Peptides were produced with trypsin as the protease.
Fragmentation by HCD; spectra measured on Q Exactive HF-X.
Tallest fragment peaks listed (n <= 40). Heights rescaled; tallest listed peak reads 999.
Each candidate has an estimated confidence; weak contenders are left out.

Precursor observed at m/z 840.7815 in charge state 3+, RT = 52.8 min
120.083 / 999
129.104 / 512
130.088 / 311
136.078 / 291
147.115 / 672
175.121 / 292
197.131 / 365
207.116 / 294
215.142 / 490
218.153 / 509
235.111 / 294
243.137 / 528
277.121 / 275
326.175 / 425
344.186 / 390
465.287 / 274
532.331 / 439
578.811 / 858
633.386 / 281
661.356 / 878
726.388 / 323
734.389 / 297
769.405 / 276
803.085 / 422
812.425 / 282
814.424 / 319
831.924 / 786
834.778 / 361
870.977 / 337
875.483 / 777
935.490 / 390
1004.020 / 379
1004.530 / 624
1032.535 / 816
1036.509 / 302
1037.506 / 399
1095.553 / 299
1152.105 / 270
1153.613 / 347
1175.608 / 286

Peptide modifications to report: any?
No, nothing to report.

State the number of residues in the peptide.
Number of residues: 22.

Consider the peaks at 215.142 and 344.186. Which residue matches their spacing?
The gap comes to 129.044. The residue that fits is glutamate (E), residue mass 129.043.

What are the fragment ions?
120.083  Imm-F
129.104  y1-H2O
130.088  y1-NH3
136.078  Imm-Y
147.115  y1
197.131  b2-H2O
215.142  b2
218.153  y2
243.137  internal EI
344.186  b3
578.811  y9 2+
726.388  y19 3+
769.405  y20 3+
803.085  y21 3+
814.424  y14 2+
834.778  p-H2O 3+
870.977  y15 2+
935.490  y16 2+
1004.020  y17 2+
1004.530  y17 2+ isotope
1032.535  y18 2+
1095.553  b19 2+
1152.105  b20 2+

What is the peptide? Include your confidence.
LTEIGHEIGLVSDERYETFLAK, probability 0.99